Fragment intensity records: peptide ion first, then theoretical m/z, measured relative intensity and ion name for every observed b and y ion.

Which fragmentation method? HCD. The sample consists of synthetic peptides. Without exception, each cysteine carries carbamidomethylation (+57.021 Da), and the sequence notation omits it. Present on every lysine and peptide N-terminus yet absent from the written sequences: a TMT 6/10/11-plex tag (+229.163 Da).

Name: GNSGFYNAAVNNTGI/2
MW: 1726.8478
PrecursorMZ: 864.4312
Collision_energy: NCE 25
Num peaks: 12
290.171 18 y3
404.214 14 y4
518.257 22 y5
617.325 13 y6
688.362 7 y7
692.357 19 b5
855.420 46 b6
969.463 24 b7
1040.500 48 b8
1111.537 67 b9
1210.605 100 b10
1324.648 17 b11

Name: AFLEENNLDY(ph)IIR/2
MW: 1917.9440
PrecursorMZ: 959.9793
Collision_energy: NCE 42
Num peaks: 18
175.119 92 y1
288.203 17 y2
301.207 100 b1
401.287 9 y3
448.276 79 b2
561.360 44 b3
644.317 59 y4
690.402 46 b4
759.344 9 y5
819.445 24 b5
872.428 4 y6
933.488 16 b6
986.471 6 y7
1047.531 15 b7
1100.514 7 y8
1160.615 3 b8
1275.642 10 b9
1471.683 3 y11

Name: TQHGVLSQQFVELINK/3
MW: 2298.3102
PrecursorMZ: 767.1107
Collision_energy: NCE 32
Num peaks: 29
298.671 2 b3^2
327.182 22 b4^2
331.218 2 b1
376.276 50 y1
376.716 25 b5^2
433.258 22 b6^2
459.276 6 b2
476.774 12 b7^2
490.319 75 y2
540.804 21 b8^2
596.335 21 b3
603.403 66 y3
604.833 100 b9^2
653.357 7 b4
674.395 3 y9^2
678.367 68 b10^2
716.487 39 y4
727.901 32 b11^2
752.425 25 b5
792.423 47 b12^2
845.529 61 y5
848.965 8 b13^2
865.509 22 b6
944.598 34 y6
952.541 9 b7
1080.600 10 b8
1091.666 18 y7
1208.658 4 b9
1219.725 6 y8

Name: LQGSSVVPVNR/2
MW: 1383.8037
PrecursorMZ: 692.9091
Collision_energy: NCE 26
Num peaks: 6
175.119 33 y1
343.254 67 b1
485.283 33 y4
900.535 100 b7
914.505 33 y9
1042.564 33 y10

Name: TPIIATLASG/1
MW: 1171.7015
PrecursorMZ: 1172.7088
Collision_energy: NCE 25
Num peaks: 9
331.218 30 b1
541.355 26 b3
654.439 42 b4
725.476 60 b5
826.524 47 b6
842.498 15 y9
939.608 90 b7
1010.645 100 b8
1097.677 47 b9

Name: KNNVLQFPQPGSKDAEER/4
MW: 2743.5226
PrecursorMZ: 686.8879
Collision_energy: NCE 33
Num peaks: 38
175.119 24 y1
294.218 7 b1^2
304.162 35 y2
351.239 4 b2^2
408.261 29 b3^2
457.795 48 b4^2
481.586 3 y11^3
504.241 29 y4
514.337 48 b5^2
530.609 2 y12^3
532.283 3 y7^2
560.793 2 y8^2
578.366 100 b6^2
587.428 3 b1
609.320 39 y9^2
619.268 3 y5
651.900 68 b7^2
673.349 6 y10^2
700.427 3 b8^2
701.471 1 b2
721.875 65 y11^2
747.770 13 b14^3
764.456 14 b9^2
771.449 2 b15^3
795.410 19 y12^2
814.463 10 b16^3
815.514 2 b3
841.493 2 b11^2
857.478 7 b17^3
859.439 11 y13^2
915.981 15 y14^2
965.515 2 y15^2
1027.666 4 b5
1063.558 2 y7
1155.725 4 b6
1217.632 9 y9
1302.793 3 b7
1442.744 2 y11

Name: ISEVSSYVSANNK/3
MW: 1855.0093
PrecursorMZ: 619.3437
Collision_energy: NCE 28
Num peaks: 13
302.684 14 y3^2
376.276 55 y1
381.719 7 y5^2
490.319 48 y2
559.329 17 b3
604.362 100 y3
658.397 31 b4
675.399 34 y4
762.431 97 y5
832.461 69 b6
861.499 24 y6
995.525 55 b7
1094.593 24 b8

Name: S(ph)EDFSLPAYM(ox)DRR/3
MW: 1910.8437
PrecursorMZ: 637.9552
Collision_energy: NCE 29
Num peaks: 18
166.114 100 y2^2
175.119 15 y1
223.627 2 y3^2
331.220 10 y2
378.677 1 y5^2
397.169 4 b1
446.247 2 y3
462.721 13 y7^2
519.263 2 y8^2
562.779 2 y9^2
636.314 22 y10^2
641.238 18 b3
693.827 2 y11^2
758.348 3 y12^2
875.339 4 b5
924.436 2 y7
988.423 4 b6
1581.638 1 b11

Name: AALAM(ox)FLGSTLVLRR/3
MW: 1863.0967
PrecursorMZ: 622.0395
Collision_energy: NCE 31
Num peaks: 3
175.119 100 y1
556.366 50 b4
703.401 50 b5

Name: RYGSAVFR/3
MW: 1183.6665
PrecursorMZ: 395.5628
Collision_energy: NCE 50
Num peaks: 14
175.119 100 y1
193.639 10 b1^2
303.682 7 b3^2
322.187 27 y2
347.198 8 b4^2
386.271 6 b1
421.256 12 y3
492.293 7 y4
549.335 1 b2
606.356 2 b3
636.346 7 y6
693.388 7 b4
764.425 1 b5
799.410 2 y7

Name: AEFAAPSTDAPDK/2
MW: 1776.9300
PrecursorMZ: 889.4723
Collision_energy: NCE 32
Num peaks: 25
301.207 16 b1
376.276 71 y1
430.250 37 b2
491.303 3 y2
530.280 2 y8^2
565.798 1 y9^2
577.318 36 b3
588.355 50 y3
648.355 74 b4
659.393 82 y4
719.393 100 b5
774.419 8 y5
816.445 2 b6
875.467 7 y6
903.477 5 b7
962.499 6 y7
1004.525 3 b8
1059.552 76 y8
1119.552 46 b9
1130.589 21 y9
1190.589 13 b10
1201.626 12 y10
1348.695 10 y11
1402.669 15 b12
1477.737 5 y12

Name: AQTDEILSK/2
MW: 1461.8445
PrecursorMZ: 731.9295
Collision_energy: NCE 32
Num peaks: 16
301.207 64 b1
376.276 43 y1
429.266 48 b2
463.308 75 y2
530.314 18 b3
576.392 62 y3
645.341 100 b4
689.476 36 y4
774.383 70 b5
818.518 68 y5
887.467 59 b6
933.545 24 y6
1000.551 45 b7
1034.593 36 y7
1087.583 19 b8
1162.652 28 y8

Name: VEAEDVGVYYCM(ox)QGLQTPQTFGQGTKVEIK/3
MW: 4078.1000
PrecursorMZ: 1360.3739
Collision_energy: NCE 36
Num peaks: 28
329.239 11 b1
376.276 31 y1
458.281 18 b2
489.360 15 y2
529.318 10 b3
618.402 12 y3
658.361 14 b4
709.443 13 y9^2
717.471 10 y4
773.388 100 b5
782.977 13 y10^2
833.501 14 y11^2
872.456 56 b6
929.478 73 b7
946.056 80 y13^2
996.580 33 y14^2
1028.546 93 b8
1060.609 9 y15^2
1074.729 11 y5
1145.662 9 y17^2
1191.609 67 b9
1232.798 26 y7
1354.673 40 b10
1417.878 33 y9
1514.703 20 b11
1564.946 16 y10
1665.994 8 y11
1891.105 29 y13